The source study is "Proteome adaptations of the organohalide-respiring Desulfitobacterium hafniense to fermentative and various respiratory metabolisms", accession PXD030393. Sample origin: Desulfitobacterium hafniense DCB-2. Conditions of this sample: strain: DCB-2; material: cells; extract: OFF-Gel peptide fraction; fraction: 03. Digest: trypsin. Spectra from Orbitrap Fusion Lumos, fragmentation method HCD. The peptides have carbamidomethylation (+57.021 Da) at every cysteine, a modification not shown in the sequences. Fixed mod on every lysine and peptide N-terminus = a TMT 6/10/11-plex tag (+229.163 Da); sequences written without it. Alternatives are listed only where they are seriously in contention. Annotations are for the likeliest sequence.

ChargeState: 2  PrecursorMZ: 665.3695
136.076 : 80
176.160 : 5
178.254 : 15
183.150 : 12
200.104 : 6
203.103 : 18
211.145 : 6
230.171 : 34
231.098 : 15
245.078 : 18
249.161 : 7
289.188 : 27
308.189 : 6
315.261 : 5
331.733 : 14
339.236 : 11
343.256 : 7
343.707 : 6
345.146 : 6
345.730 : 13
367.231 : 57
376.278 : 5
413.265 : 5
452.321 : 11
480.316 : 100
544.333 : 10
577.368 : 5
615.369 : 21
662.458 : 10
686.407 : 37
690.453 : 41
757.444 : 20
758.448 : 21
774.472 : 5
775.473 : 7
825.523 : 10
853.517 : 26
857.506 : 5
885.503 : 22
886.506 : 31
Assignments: b(2) (480.32), imm(Y) (136.08), b(1) (367.23), b(4) (690.45), cleaved tag (230.17), b(5) (853.52), internal TE-CO (203.10), y(2)-H2O (245.08), internal TE (231.10), b(4)^2+ (345.73), internal IP-CO (183.15), a(1) (339.24), a(2) (452.32), a(4) (662.46), a(5) (825.52), internal IP (211.15), b(3) (577.37)
Matches:
- HIPIYITED (confidence 0.95)
Modified residues: only the fixed ones; Elemental formula: C59[13C]4H97N12[15N]O18; Backbone bonds with an ion: 5 of 8; Taxon: Desulfitobacterium hafniense; Termini: one end was not made by the enzyme; Order taken from the database: I6-D9